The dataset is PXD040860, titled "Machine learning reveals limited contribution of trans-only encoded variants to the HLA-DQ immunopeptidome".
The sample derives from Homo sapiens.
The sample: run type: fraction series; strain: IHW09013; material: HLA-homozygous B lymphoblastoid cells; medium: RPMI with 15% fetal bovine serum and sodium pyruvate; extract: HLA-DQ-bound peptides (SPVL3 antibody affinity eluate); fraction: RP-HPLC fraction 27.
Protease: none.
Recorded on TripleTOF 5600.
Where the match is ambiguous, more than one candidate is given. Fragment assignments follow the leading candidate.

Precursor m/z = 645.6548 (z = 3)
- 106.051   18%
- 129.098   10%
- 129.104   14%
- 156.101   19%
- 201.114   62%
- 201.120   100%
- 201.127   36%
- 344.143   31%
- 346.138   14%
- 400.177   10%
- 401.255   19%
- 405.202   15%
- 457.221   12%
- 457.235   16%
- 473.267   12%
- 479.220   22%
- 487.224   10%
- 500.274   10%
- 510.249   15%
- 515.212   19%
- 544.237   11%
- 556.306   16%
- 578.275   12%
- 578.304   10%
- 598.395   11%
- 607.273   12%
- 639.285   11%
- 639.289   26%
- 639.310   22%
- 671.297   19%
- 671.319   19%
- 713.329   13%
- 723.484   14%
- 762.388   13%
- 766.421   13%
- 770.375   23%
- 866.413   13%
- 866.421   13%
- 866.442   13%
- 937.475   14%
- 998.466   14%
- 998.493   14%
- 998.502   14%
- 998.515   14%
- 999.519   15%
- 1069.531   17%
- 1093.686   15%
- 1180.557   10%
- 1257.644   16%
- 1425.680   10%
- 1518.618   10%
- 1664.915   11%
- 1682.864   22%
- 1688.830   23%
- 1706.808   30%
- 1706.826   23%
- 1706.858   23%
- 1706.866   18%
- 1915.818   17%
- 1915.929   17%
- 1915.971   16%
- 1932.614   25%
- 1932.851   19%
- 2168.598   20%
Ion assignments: y1 +S at 106.051 | y4 +KEF at 510.249 | y5 +E at 639.289 | y7 +NL at 866.421 | y8 +A at 937.475 | y15 at 1706.826 | b3 +DID at 344.143 | b9 at 998.493 | b10 +A at 1069.531 | b13 +NLE at 1425.680 | b13++ at 713.329 | b15 +KE at 1682.864 | y15-H2O at 1688.830 | a2 at 201.120 | int. YVHG at 457.221 | int. LEKE at 500.274
Plausible peptides: {"DIDYVHGVVANLEKEFS": "very high, 99%"}
Mods: none; Molecular formula: C87H131N21O29; Precursor mass error: +0.2 ppm; Observed mass: 1933.943 Da